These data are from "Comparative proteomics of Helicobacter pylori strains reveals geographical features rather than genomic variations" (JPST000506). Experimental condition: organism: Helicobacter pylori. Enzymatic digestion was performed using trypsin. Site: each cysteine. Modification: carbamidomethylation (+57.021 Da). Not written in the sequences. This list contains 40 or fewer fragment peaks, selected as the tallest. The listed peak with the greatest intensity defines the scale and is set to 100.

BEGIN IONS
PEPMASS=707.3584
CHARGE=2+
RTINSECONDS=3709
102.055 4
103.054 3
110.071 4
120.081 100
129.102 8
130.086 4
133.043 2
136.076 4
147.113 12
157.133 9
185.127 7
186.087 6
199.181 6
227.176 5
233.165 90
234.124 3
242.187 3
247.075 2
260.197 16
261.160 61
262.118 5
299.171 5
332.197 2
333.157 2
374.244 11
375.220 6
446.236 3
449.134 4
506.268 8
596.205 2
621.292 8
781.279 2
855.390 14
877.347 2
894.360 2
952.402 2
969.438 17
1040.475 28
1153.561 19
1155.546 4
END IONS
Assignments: F immonium = 120.081, a2 = 233.165, b2 = 261.160, y9 = 1040.475, y10 = 1153.561, y8 = 969.438, y2 = 260.197, y7 = 855.390, y1 = 147.113, b3 = 374.244, internal LA-CO = 157.133, y1-H2O = 129.102, y5 = 621.292, y4 = 506.268, internal LA = 185.127, y3 = 375.220, internal AN = 186.087, internal LL-CO = 199.181, internal LAN = 299.171, internal LL = 227.176, internal NF = 262.118, internal SDMD = 449.134, y1-NH3 = 130.086, internal NF-CO = 234.124, y2-H2O = 242.187, internal ANF = 333.157, y8-NH3 = 952.402, internal DM = 247.075
Proposed sequence: FLLANFSDMDLK
How sure: 99%
PTMs: none
Elemental formula: C65H100N14O19S
Calculated mass: 1412.7010 Da
Matched intensity: 93%
Bond coverage: 9 of 11
Protein's organism: Helicobacter pylori
Neutral mass: 1412.702 Da
Order not fixed by the main ion series: F1-L2, F6-S7